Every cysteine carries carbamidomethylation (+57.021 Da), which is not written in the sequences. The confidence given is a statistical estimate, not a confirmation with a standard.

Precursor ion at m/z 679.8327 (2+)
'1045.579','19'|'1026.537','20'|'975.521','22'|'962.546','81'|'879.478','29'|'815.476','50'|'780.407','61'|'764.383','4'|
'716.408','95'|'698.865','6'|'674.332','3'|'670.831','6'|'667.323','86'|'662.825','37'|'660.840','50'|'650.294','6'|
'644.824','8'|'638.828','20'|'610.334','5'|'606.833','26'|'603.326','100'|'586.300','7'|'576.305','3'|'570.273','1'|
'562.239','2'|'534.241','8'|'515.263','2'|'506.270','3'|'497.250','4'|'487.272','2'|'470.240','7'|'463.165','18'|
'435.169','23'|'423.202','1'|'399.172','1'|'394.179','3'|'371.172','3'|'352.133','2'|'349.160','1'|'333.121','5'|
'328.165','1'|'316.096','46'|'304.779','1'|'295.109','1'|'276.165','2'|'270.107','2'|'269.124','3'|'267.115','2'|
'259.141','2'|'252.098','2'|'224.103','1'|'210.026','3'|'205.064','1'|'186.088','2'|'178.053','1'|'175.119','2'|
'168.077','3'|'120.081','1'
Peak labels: 175.119 y1 +R; 276.165 y2 +T; 423.202 y3 +M[+15.9949]; 570.273 y4 +F; 667.323 y5 +P; 780.407 y6 +L; 879.478 y7 +V; 1026.537 y8 +F; 186.088 b2 +QG; 333.121 b3 +M[+15.9949]; 259.141 y2-17; 506.270 y4-64; 603.326 y5-64; 650.294 y5-17; 716.408 y6-64; 815.476 y7-64; 962.546 y8-64; 168.077 b2-18; 269.124 b3-64; 316.096 b3-17; 463.165 b4-17; 515.263 b5-64; 562.239 b5-17; 674.332 b6-18; 670.831 p-18^2; 352.133 int. GM[+15.9949]F; 394.179 int. M[+15.9949]FV; 120.081 immonium F
Top hit: QGM[+15.9949]FVLPFM[+15.9949]TR
Confidence in the match: very high
Modified residues: oxidation on M3 and oxidation on M9; Mass error: -1.0 ppm; Explained intensity: 70%; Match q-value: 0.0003; Protein match: Photosystem II CP47 reaction center protein (psbB, P37255); Position in protein: 58-68; Protein's organism: Chlamydomonas reinhardtii; Observed mass: 1357.651 Da; Residues the ladder does not order: Q1-G2

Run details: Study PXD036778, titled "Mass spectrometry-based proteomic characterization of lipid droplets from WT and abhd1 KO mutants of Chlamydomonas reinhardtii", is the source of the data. Sample organism: Chlamydomonas reinhardtii. Recorded for this sample: material: isolated lipid droplets; treatment: nitrogen starvation; genotype: abhd1-2 knockout. Digestion was done with trypsin. The spectra were recorded on Q Exactive HF.